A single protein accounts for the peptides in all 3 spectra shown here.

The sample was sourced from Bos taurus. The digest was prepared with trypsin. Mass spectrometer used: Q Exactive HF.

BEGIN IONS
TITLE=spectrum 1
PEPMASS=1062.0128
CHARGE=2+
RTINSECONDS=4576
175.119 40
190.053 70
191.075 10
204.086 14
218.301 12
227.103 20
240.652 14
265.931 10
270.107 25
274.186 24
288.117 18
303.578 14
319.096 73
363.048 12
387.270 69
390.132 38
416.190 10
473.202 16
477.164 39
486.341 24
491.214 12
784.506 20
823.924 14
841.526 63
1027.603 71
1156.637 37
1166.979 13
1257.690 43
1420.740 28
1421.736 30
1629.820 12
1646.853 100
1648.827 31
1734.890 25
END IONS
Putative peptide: (ac)-M(ox)EASPEYTEWGGQLVLVR
Confidence: very high
Interpreted peaks: 175.119 [y1]; 190.053 [b1]; 227.103 [int PE]; 270.107 [int EAS-H2O]; 274.186 [y2]; 288.117 [int EAS]; 319.096 [b2]; 387.270 [y3]; 390.132 [b3]; 477.164 [b4]; 486.341 [y4]; 491.214 [int PEYT]; 784.506 [y7]; 823.924 [y14++]; 841.526 [y8]; 1027.603 [y9]; 1156.637 [y10]; 1257.690 [y11]; 1420.740 [y12]; 1421.736 [y12 M+1]; 1629.820 [y14-NH3]; 1646.853 [y14]

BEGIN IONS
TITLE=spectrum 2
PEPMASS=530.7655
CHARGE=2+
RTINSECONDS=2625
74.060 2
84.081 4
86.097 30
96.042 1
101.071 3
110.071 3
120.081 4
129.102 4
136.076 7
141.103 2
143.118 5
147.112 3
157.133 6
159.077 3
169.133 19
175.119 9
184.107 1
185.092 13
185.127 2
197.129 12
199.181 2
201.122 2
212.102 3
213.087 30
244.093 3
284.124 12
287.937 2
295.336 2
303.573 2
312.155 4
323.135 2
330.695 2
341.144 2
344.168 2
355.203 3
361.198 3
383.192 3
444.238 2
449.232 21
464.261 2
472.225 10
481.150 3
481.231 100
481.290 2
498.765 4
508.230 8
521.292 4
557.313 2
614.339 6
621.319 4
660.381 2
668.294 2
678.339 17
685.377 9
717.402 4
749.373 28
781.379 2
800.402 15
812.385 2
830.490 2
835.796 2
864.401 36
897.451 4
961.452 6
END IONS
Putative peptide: VPDAGLM(ox)WR
Confidence: very high
Interpreted peaks: 86.097 [Imm-L/I]; 169.133 [a2]; 175.119 [y1]; 185.092 [int PD-CO]; 197.129 [b2]; 213.087 [int PD]; 244.093 [int DAG]; 284.124 [int PDA]; 312.155 [b3]; 341.144 [int PDAG]; 344.168 [y2-NH3]; 361.198 [y2]; 383.192 [b4]; 444.238 [y3-CH4SO]; 449.232 [y8-CH4SO++]; 472.225 [y8-H2O++]; 481.231 [y8++]; 498.765 [precursor-CH4SO++]; 508.230 [y3]; 614.339 [y5-CH4SO]; 621.319 [y4]; 678.339 [y5]; 685.377 [y6-CH4SO]; 749.373 [y6]; 800.402 [y7-CH4SO]; 864.401 [y7]; 897.451 [y8-CH4SO]; 961.452 [y8]
Another precursor seems to contribute: QTIGPVAAFR/2 at m/z 530.30, with 464.261 [y4]; 660.381 [y6]; 717.402 [y7]; 830.490 [y8]

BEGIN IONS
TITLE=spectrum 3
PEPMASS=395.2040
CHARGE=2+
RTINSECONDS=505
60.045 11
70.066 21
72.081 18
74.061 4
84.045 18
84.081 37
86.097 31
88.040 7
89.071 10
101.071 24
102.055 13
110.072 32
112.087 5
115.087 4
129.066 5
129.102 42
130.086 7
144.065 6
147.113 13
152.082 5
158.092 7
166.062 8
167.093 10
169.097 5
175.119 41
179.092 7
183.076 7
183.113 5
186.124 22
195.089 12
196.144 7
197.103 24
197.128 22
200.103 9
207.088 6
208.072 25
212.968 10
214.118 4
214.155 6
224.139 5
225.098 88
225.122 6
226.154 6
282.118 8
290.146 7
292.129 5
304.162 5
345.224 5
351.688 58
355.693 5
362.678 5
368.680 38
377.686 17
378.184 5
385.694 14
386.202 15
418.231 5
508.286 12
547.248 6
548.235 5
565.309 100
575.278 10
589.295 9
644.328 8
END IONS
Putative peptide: SHGYAVR
Confidence: very high
Interpreted peaks: 60.045 [a1]; 72.081 [Imm-V]; 110.072 [Imm-H]; 112.087 [Imm-R-NH3]; 158.092 [y1-NH3]; 167.093 [int HG-CO]; 175.119 [y1]; 195.089 [int HG]; 197.103 [a2]; 207.088 [b2-H2O]; 225.098 [b2]; 282.118 [b3]; 292.129 [int GYA]; 345.224 [y3]; 351.688 [y6++]; 386.202 [precursor-H2O++]; 508.286 [y4]; 565.309 [y5]

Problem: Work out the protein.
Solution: Solute carrier family 26 member 1 (SLC26A1, A0A3Q1M3P2).

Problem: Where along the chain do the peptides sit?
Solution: MEASPEYTEWGGQLVLVR (140-157), VPDAGLMWR (476-484), SHGYAVR (510-516).

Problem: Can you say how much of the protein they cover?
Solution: A total of 34 of 845 residues (4%).